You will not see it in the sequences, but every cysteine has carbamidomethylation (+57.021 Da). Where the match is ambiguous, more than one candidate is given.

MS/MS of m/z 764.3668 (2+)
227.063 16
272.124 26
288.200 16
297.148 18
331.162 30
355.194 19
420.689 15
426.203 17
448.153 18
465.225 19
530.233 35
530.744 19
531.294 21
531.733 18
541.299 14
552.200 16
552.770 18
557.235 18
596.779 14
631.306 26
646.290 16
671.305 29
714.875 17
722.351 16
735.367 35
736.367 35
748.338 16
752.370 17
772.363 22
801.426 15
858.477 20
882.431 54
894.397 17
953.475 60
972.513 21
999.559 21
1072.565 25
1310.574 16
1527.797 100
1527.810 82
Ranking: {"EAAATMAFGM[Oxidation]EALAK": 0.90}
PTMs: oxidation on M10; Molecular formula: C65H106N16O22S2; Error: +5.3 ppm; Share of listed intensity explained: 24%; Backbone bonds with an ion: 5 of 14; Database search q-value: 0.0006; Precursor neutral mass: 1526.719 Da; Stretches of unproven order: E1-A3, A4-M6, G9-L13, A14-K15
Fragment annotation: 272.124 = b3, 426.203 = b5-H2O, 557.235 = b6-H2O, 646.290 = b7, 735.367 = y7, 882.431 = y8, 953.475 = y9, 1310.574 = b13

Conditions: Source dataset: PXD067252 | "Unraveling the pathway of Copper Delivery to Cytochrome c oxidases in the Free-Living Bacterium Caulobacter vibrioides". The sample under study is from Caulobacter vibrioides NA1000. Recorded for this sample: strain: NA1000; material: whole cells. Proteolytic enzyme: trypsin. Instrument used: timsTOF Pro.